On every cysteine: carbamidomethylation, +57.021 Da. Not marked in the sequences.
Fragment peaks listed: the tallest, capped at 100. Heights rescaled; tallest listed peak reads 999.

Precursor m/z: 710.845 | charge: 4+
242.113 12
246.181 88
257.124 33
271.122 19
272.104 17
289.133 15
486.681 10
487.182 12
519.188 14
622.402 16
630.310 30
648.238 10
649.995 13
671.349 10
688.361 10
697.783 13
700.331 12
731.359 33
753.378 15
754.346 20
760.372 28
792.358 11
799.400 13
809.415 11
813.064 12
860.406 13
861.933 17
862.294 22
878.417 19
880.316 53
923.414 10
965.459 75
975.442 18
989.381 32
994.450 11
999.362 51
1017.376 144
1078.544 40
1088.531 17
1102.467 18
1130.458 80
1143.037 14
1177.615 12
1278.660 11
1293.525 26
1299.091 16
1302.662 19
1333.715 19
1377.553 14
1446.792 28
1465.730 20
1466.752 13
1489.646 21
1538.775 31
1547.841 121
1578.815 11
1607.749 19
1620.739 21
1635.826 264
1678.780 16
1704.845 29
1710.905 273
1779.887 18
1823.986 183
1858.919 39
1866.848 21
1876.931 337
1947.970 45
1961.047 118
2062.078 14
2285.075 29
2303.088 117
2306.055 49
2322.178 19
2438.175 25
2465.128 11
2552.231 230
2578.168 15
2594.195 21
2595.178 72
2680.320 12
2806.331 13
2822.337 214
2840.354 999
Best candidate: CKDDEMTHLYTLIVRPDNTYEVK [99%]
Monoisotopic mass: 2839.3521 Da
Bond coverage: 17 of 22
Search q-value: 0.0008
Organism: Nematostella vectensis
Annotated peaks: 246.181 -> y2 | 271.122 -> b2-H2O | 272.104 -> b2-NH3 | 289.133 -> b2 | 519.188 -> b4 | 697.783 -> b11²⁺ | 753.378 -> y6 | 813.064 -> y20³⁺ | 860.406 -> b14²⁺ | 880.316 -> b7 | 965.459 -> y8 | 989.381 -> a8 | 999.362 -> b8-H2O | 1017.376 -> b8 | 1102.467 -> a9 | 1130.458 -> b9 | 1143.037 -> b19-H2O²⁺ | 1293.525 -> b10 | 1333.715 -> y11 | 1377.553 -> b11-NH3 | 1446.792 -> y12 | 1489.646 -> b12-H2O | 1547.841 -> y13 | 1620.739 -> b13 | 1710.905 -> y14 | 1823.986 -> y15 | 1961.047 -> y16 | 2062.078 -> y17 | 2285.075 -> b19-H2O | 2303.088 -> b19 | 2322.178 -> y19 | 2552.231 -> y21 | 2578.168 -> b21-NH3 | 2595.178 -> b21 | 2680.320 -> y22 | 2840.354 -> precursor

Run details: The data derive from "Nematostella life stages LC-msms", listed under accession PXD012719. Source species: Nematostella vectensis. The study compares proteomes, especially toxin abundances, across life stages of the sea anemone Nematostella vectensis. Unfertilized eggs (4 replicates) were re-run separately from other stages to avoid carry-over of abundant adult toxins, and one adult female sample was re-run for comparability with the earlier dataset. The peptides come from proteins digested with trypsin. The peptides were measured on Q Exactive. The software merged each recognised isotope cluster into one peak at charge 1.